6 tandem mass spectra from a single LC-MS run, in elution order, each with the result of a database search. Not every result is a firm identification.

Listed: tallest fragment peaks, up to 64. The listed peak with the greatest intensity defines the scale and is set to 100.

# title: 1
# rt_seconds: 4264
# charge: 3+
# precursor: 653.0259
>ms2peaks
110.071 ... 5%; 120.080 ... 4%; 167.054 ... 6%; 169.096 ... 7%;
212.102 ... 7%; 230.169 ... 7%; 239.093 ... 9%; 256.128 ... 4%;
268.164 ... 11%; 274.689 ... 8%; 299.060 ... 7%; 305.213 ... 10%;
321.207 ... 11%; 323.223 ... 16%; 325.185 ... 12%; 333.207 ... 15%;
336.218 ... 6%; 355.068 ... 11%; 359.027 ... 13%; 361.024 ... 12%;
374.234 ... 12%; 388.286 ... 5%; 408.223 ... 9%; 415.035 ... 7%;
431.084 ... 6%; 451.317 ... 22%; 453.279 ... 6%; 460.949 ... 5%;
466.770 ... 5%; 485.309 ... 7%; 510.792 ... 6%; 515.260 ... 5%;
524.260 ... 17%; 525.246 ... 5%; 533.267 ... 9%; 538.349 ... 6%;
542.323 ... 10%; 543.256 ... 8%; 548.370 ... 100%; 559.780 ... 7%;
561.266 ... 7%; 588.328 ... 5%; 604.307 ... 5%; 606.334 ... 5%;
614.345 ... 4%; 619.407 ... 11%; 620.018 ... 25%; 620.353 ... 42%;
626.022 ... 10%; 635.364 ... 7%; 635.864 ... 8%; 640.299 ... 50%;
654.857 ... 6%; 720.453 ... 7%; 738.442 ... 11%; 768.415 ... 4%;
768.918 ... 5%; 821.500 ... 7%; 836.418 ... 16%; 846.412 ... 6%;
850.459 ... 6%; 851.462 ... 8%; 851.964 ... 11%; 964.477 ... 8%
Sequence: [+304.2071]-S[+79.9663]PAPVQTATTAPK[+304.2071]
Match confidence: 0.98
Peak identities: {"y2": 548.370, "b3": 640.299, "y1": 451.317, "b5": 836.418, "int PVQ": 325.185, "b5-H3PO4": 738.442, "int APV": 268.164, "y3": 619.407, "b3-H3PO4": 542.323, "cleaved tag": 305.213, "y2 2+": 274.689, "b6": 964.477, "y5": 821.500, "y4": 720.453}

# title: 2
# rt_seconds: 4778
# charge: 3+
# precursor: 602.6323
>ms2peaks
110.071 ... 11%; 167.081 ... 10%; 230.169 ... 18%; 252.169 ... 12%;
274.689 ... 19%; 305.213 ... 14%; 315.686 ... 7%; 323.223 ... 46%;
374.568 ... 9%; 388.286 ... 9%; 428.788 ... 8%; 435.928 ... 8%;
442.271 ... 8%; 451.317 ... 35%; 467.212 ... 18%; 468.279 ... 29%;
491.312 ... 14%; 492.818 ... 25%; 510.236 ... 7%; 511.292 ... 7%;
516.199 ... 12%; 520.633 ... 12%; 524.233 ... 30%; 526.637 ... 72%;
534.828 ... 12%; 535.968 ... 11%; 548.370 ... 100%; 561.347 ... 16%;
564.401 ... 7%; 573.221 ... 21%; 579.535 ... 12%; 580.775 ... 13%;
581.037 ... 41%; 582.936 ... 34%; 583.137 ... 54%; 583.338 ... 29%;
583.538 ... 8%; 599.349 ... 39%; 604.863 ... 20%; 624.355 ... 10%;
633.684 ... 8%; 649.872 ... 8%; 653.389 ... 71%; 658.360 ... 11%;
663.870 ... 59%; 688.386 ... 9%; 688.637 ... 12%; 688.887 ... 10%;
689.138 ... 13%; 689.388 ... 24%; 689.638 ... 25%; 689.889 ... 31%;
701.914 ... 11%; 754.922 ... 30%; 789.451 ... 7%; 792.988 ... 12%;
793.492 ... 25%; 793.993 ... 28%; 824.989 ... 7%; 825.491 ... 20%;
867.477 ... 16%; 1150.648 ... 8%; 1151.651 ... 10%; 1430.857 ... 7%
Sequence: [+304.2071]-HS[+79.9663]FC[+57.0215]DNLPK[+304.2071]
Match confidence: 0.98
Peak identities: {"y2": 548.370, "y1": 451.317, "b6-H3PO4 2+": 524.233, "b6 2+": 573.221, "y2 2+": 274.689, "b5-H3PO4 2+": 467.212, "cleaved tag": 305.213, "b7-H3PO4 2+": 580.775, "b5 2+": 516.199, "H immonium": 110.071, "b3-H3PO4": 658.360, "b1": 442.271, "b2-H3PO4": 511.292}

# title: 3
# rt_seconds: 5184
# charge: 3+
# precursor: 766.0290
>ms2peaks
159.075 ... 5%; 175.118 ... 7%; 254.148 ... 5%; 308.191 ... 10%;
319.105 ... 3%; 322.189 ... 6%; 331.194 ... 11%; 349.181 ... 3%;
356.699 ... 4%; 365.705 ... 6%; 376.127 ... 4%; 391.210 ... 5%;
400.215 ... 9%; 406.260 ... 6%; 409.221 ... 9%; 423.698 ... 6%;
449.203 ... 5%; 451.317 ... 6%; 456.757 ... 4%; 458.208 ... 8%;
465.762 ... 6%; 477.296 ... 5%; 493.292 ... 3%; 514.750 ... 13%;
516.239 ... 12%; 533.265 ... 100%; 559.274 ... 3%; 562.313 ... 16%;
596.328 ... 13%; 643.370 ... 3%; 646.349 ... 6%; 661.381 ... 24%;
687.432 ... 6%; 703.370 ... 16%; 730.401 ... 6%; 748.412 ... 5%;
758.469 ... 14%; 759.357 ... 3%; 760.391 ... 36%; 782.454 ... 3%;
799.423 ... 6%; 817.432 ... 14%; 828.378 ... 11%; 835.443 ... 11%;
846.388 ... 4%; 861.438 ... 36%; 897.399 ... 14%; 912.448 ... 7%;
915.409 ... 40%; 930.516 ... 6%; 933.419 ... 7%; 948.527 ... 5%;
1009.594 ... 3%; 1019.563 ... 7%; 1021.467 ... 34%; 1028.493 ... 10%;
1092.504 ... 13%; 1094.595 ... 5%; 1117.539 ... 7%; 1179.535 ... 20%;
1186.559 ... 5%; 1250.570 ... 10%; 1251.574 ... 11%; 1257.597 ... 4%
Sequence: [+304.2071]-TSS[+79.9663]VSSLASAC[+57.0215]TGGIPSSSR
Match confidence: 0.90
Alternatives: [+304.2071]-TS[+79.9663]SVSSLASAC[+57.0215]TGGIPSSSR, probability 0.05
The site of the modification is ambiguous.
Peak identities (top candidate): {"y5": 533.265, "b6-H2O": 915.409, "y9": 861.438, "y8": 760.391, "y10": 1021.467, "b4-H3PO4": 661.381, "y12": 1179.535, "y7": 703.370, "b3-H3PO4": 562.313, "y11": 1092.504, "y5-NH3": 516.239, "y13 iso1": 1251.574, "b5-H2O": 828.378, "b6-H3PO4": 835.443, "y13": 1250.570, "b7-H2O": 1028.493, "b6": 933.419, "b8": 1117.539, "y1": 175.118, "b8-H3PO4": 1019.563, "b1": 406.260, "y6": 646.349, "b9-H2O": 1186.559, "b5-H3PO4": 748.412, "int AS": 159.075, "b7-H3PO4": 948.527, "b5": 846.388, "b10-H2O": 1257.597, "int C[+57.0215]TGG": 376.127, "b4": 759.357, "y3": 349.181, "int SAC[+57.0215]": 319.105, "b2": 493.292}

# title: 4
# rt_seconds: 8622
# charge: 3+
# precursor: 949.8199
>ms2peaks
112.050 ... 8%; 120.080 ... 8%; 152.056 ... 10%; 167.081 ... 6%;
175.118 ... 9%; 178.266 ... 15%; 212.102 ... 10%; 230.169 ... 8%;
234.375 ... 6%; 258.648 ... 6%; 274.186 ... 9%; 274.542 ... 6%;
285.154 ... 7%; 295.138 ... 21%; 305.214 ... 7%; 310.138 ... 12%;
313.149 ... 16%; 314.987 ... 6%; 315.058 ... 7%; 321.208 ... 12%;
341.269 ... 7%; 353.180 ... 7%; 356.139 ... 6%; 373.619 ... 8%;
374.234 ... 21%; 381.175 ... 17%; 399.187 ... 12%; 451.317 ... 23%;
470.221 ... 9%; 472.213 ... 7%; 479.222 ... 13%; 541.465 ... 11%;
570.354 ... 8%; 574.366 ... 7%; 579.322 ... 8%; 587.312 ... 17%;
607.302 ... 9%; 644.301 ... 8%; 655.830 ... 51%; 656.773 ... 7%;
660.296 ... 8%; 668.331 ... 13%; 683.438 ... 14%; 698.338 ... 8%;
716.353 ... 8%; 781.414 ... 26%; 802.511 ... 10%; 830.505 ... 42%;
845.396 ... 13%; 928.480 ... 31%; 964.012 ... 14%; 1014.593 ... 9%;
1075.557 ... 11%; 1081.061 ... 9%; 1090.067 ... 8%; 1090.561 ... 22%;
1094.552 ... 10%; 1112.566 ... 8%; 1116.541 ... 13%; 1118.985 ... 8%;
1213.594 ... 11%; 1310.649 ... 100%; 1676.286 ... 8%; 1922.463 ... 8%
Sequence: [+304.2071]-S[+79.9663]PVLFPSPNTLPPSALEEPSEVR
Match confidence: 0.99
Peak identities: {"y12": 1310.649, "y12 2+": 655.830, "b5-H3PO4": 830.505, "b5": 928.480, "b4": 781.414, "y20 2+": 1090.561, "int PNT-H2O": 295.138, "y5": 587.312, "int PNT": 313.149, "b4-H3PO4": 683.438, "b3": 668.331, "y10": 1116.541, "y7": 845.396, "y11": 1213.594, "b7-H2O": 1094.552, "int PN": 212.102, "y11 2+": 607.302, "y2": 274.186, "b7-H3PO4": 1014.593, "y1": 175.118, "y6": 716.353, "b3-H3PO4": 570.354, "y6-H2O": 698.338, "b7": 1112.566, "F immonium": 120.080, "b1": 472.213, "y5-H2O 2+": 285.154, "int PPSA": 353.180, "cleaved tag": 305.214}

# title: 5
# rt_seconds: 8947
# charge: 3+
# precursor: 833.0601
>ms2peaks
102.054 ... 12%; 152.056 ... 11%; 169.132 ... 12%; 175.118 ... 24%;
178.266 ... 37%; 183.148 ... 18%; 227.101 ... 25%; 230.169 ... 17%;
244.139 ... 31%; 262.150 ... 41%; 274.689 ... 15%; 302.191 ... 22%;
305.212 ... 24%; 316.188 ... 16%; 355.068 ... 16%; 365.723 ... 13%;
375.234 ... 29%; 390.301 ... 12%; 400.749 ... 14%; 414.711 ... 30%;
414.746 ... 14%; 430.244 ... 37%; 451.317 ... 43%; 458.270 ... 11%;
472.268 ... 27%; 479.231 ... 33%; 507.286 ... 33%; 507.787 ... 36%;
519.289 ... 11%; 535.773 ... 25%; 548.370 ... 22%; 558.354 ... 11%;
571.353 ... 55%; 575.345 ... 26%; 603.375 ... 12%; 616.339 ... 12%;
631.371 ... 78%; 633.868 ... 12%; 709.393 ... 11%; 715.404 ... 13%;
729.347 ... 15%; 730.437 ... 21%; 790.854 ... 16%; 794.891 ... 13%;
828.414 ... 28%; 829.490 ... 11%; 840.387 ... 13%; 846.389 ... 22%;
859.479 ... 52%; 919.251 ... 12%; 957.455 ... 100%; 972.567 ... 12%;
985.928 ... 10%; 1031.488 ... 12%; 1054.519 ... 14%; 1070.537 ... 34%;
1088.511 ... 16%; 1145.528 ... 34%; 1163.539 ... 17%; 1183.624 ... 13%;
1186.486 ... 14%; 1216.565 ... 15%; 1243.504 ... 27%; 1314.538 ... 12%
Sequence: [+304.2071]-S[+79.9663]GSIVELLAGGGSSC[+57.0215]S[+79.9663]PVLSR
Match confidence: 0.35
Alternatives: [+304.2071]-SGS[+79.9663]IVELLAGGGSSC[+57.0215]S[+79.9663]PVLSR, probability 0.30; [+304.2071]-S[+79.9663]GSIVELLAGGGSS[+79.9663]C[+57.0215]SPVLSR, probability 0.10; [+304.2071]-SGS[+79.9663]IVELLAGGGSS[+79.9663]C[+57.0215]SPVLSR, probability 0.05
The site of the modification is ambiguous.
Peak identities (top candidate): {"b6": 957.455, "b4-H3PO4": 631.371, "y5": 571.353, "b6-H3PO4": 859.479, "y2": 262.150, "b7": 1070.537, "y12-H3PO4": 1145.528, "y2-H2O": 244.139, "y3": 375.234, "b5": 828.414, "y12": 1243.504, "y1": 175.118, "cleaved tag": 305.212, "b5-H3PO4": 730.437, "y11-H3PO4": 1088.511, "y13-H3PO4": 1216.565, "b4": 729.347, "y11": 1186.486, "b8": 1183.624, "b7-H3PO4": 972.567, "E immonium": 102.054, "y10-H3PO4": 1031.488, "y13": 1314.538}

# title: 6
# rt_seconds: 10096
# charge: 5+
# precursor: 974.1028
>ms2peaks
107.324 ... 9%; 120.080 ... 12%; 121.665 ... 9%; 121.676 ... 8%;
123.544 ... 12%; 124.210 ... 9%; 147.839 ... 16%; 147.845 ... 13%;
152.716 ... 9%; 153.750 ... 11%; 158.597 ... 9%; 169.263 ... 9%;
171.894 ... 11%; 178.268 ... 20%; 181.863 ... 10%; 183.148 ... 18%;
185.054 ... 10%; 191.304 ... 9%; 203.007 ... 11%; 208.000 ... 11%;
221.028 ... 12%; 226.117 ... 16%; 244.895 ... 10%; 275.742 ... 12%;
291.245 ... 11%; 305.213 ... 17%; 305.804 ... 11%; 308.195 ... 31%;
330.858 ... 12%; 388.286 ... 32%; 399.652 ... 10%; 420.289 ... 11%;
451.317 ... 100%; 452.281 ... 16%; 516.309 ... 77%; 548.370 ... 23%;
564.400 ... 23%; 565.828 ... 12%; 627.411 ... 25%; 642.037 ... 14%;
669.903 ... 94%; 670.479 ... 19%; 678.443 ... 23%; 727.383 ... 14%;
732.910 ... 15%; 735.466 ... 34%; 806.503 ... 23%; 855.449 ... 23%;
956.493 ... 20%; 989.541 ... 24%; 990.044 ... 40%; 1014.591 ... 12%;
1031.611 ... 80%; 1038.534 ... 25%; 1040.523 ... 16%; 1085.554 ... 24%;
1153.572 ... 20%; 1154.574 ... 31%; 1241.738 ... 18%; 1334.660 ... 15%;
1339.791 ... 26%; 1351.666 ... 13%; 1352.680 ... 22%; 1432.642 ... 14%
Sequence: [+304.2071]-FTSSQTQS[+79.9663]PTPPK[+304.2071]PPS[+79.9663]PSFELGLSNFPPLPGAAGNLK[+304.2071]
Match confidence: 0.45
Alternatives: [+304.2071]-FTSSQTQSPT[+79.9663]PPK[+304.2071]PPS[+79.9663]PSFELGLSNFPPLPGAAGNLK[+304.2071], probability 0.15; [+304.2071]-FTSSQTQS[+79.9663]PTPPK[+304.2071]PPSPS[+79.9663]FELGLSNFPPLPGAAGNLK[+304.2071], probability 0.10; [+304.2071]-FTSSQTQS[+79.9663]PTPPK[+304.2071]PPSPSFELGLS[+79.9663]NFPPLPGAAGNLK[+304.2071], probability 0.10
The site of the modification is ambiguous.
Peak identities (top candidate): {"y1": 451.317, "y11 2+": 669.903, "y8": 1031.611, "y8 2+": 516.309, "b13-H3PO4 2+ iso1": 990.044, "y4": 735.466, "int PPL": 308.195, "int PPK[+304.2071]": 627.411, "b13 2+": 1038.534, "b13-H3PO4 2+": 989.541, "y3": 678.443, "b5": 855.449, "y2": 564.400, "y5": 806.503, "b10-H3PO4 iso1": 1352.680, "b8-H3PO4": 1153.572, "b6": 956.493, "y10": 1241.738, "cleaved tag": 305.213, "b1": 452.281, "int PGA": 226.117, "b10-H3PO4": 1351.666, "y8-NH3": 1014.591, "F immonium": 120.080}

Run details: Phosphoproteomics runs (pSer/pThr/pTyr) of TMT-labelled multiplexed samples, acquired in several TMT batches, each fractionated before LC-MS. Protease used: trypsin. Fragmentation was carried out by HCD.